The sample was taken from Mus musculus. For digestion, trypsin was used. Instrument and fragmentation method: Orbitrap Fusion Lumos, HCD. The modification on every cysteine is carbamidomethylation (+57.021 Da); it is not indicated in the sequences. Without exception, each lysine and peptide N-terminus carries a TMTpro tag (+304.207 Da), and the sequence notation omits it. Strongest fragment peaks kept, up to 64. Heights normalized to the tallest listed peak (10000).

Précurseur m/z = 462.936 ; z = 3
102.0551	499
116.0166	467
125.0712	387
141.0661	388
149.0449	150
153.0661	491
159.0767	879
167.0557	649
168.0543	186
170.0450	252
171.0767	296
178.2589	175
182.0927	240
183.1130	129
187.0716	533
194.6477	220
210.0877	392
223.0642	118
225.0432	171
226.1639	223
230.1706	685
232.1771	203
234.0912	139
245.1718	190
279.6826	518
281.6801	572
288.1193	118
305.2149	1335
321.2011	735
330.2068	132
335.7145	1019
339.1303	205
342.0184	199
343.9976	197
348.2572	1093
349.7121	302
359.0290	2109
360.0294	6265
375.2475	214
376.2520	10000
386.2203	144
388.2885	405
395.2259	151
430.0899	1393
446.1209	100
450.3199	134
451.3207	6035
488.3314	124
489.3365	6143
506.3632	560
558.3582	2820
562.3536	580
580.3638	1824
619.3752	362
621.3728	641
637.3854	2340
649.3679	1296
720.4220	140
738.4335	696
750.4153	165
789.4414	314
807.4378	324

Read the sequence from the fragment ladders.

The precursor at m/z 462.936 with charge 3+ has a neutral mass of 1385.786 Da.

Beginning at water plus a proton (19.018), read the y ions from the C-terminus:
y1 451.3207: +432.3029 = K(+304.21)
y2 580.3638: +129.0431 = E
y3 637.3854: +57.0216 = G
y4 738.4335: +101.0481 = T
From the end of the y ladder to the whole peptide (MH+): 648.36 = an unresolved gap

b fragments, read from the N-terminus, starting with one proton (1.007):
b1 376.2520: +375.2447 = A with the terminal +304.21
b2 489.3365: +113.0845 = L/I
b3 649.3679: +160.0314 = C(+57.02)
b4 750.4153: +101.0474 = T
b5 807.4378: +57.0225 = G
The gap from the last b ion to the whole peptide (MH+, less water) is 561.35, which corresponds to a gap that fits E + K(+304.21) (order open)

The spectrum is assigned to ALCTGEK, calculated mass 1385.783 Da. Note that the steps do not separate L from I.

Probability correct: 99%
What each peak is:
y1 +K 451.3207
y1++ 226.1639
y2 +E 580.3638
y3 +G 637.3854
y4 +T 738.4335
b1 +A 376.2520
b2 +L 489.3365
b3 +C 649.3679
b4 +T 750.4153
b5 +G 807.4378
y2-H2O 562.3536
y2-H2O++ 281.6801
y3-H2O 619.3752
y4-H2O 720.4220
a1 348.2572
a3 621.3728
int(TG-H2O) 141.0661
int(TG) 159.0767
int(GE) 187.0716
int(TGE) 288.1193
immonium E 102.0551
cleaved tag 305.2149